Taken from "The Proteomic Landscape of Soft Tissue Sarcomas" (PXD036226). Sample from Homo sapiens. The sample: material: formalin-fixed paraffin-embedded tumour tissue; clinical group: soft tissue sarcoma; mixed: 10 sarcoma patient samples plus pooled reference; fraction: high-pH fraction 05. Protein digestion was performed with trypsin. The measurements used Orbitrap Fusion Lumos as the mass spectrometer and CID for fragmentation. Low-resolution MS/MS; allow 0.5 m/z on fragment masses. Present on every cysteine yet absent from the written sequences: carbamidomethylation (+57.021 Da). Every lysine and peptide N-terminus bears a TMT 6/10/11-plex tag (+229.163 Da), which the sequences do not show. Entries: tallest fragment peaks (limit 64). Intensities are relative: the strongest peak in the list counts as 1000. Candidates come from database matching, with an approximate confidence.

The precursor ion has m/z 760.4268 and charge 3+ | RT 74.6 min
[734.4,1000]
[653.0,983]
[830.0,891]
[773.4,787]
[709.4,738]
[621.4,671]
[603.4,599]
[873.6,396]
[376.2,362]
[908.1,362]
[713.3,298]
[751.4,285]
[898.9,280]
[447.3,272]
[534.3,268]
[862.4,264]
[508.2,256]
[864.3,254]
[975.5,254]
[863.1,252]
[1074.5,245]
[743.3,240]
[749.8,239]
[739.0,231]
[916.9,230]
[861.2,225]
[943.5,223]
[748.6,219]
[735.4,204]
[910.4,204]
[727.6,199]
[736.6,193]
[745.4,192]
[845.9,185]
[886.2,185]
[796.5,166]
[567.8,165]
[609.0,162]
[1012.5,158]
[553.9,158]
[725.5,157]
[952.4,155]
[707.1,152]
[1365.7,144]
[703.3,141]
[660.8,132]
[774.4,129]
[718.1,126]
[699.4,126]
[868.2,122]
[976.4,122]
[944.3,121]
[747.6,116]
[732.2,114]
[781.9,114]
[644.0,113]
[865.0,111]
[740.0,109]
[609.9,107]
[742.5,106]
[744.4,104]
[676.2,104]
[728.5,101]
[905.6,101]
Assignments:
734.4 → y5
653.0 → b10++
830.0 → b13++
773.4 → b12++
709.4 → b11++
621.4 → y4
603.4 → b9++
873.6 → b14++
376.2 → y1
908.1 → b15-H2O++
447.3 → y2
534.3 → y3
862.4 → y6
975.5 → y7 or y16++
1074.5 → y8
743.3 → y12++
916.9 → b15++
943.5 → b16-H2O++
735.4 → y5 isotope
910.4 → b6
567.8 → b8++
952.4 → b16++
Best candidate: TYGLMDSHAVLQISSAK, 0.99
Monoisotopic mass: 2278.2397 Da
Precursor error: +8.3 ppm
Order not shown by the fragments: T1-M5, S7-H8